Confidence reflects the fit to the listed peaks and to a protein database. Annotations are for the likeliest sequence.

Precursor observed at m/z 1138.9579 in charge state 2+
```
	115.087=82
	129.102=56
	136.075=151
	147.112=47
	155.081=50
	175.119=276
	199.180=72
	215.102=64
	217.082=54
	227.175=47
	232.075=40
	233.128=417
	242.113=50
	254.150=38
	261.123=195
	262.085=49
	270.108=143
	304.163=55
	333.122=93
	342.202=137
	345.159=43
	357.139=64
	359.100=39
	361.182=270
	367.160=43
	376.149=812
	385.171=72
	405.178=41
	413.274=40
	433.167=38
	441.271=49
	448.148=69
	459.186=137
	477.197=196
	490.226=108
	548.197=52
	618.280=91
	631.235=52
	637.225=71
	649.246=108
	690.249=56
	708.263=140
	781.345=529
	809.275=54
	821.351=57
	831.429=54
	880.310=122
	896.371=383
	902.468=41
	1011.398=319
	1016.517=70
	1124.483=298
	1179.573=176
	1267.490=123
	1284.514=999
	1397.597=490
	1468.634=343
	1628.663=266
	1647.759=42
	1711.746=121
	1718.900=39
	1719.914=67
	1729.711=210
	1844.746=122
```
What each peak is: 175.119 is y1+; 304.163 is y2+; 361.182 is y3+; 490.226 is y4+; 618.280 is y5+; 781.345 is y6+; 896.371 is y7+; 1011.398 is y8+; 1124.483 is y9+; 1284.514 is y10+; 1397.597 is y11+; 1468.634 is y12+; 1628.663 is y13+; 1729.711 is y14+; 1844.746 is y15+; 270.108 is b3+; 433.167 is b4+; 548.197 is b5+; 649.246 is b6+; 809.275 is b7+; 880.310 is b8+; 1267.490 is y10-NH3+; 631.235 is b6-H2O+; 242.113 is a3+; 405.178 is a4+; 217.082 is int. DT; 232.075 is int. C[Carbamidomethyl]A; 233.128 is int. PY-CO; 261.123 is int. PY; 262.085 is int. TC[Carbamidomethyl]; 333.122 is int. TC[Carbamidomethyl]A; 345.159 is int. C[Carbamidomethyl]AI; 376.149 is int. DPY; 448.148 is int. DTC[Carbamidomethyl]A; 477.197 is int. PYDT; 637.225 is int. PYDTC[Carbamidomethyl]; 708.263 is int. PYDTC[Carbamidomethyl]A; 136.075 is Imm-Y
Candidate: GDPYDTC[Carbamidomethyl]AIC[Carbamidomethyl]LDDYQEGER (very strong)
Modified residues: carbamidomethylation on C7 and carbamidomethylation on C10
Elemental formula: C93H137N25O38S2
Precursor error: +0.6 ppm
Bond coverage: 16 of 18
Order not fixed by the main ion series: G1-P3

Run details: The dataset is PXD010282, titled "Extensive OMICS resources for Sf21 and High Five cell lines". Species listed for the study: Spodoptera frugiperda and Trichoplusia ni. Sample conditions: strain: Sf21; material: cells; extract: tryptic peptides, high pH reversed-phase prefractionated; method: MaxQuant Andromeda peak list, HCD FTMS. Protease: trypsin. Note that fragments of known charge are reported as if singly charged.